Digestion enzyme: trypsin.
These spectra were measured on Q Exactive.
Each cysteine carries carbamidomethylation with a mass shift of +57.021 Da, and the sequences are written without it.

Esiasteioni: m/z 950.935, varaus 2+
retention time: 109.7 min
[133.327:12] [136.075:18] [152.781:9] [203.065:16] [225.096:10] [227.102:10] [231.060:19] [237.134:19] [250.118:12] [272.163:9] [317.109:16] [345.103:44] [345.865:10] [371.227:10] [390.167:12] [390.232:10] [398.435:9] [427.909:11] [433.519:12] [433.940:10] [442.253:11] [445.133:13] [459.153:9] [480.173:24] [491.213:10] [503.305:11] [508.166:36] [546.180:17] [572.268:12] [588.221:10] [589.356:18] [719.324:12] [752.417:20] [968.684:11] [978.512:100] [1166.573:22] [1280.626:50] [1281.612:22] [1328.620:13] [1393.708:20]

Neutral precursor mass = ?
Taking the proton mass 1.00728 off the m/z and then multiplying by 2 gives 1899.855 Da.

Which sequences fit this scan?
DDNYINGMPEYTVEIK
Estimated confidence: confident, 99%
Other contenders: none

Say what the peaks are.
136.08 -> imm(Y), 203.07 -> a2, 227.10 -> int. PE, 231.06 -> b2, 317.11 -> a3, 345.10 -> b3, 371.23 -> y3-H2O, 390.17 -> int. PEY, 480.17 -> a4, 491.21 -> int. PEYT, 508.17 -> b4, 589.36 -> y5, 719.32 -> int. PEYTVE, 752.42 -> y6, 978.51 -> y8, 1166.57 -> y10, 1280.63 -> y11, 1393.71 -> y12

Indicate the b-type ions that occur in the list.
b2, b3 and b4.

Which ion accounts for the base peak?
The peak at m/z 978.512 is the ion y8, which here means the last 8 residues (PEYTVEIK), charge 1+.

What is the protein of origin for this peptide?
Glycogen debranching enzyme (AGL, A0A671UFB2), residues 802 to 817.

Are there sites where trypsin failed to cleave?
No, none.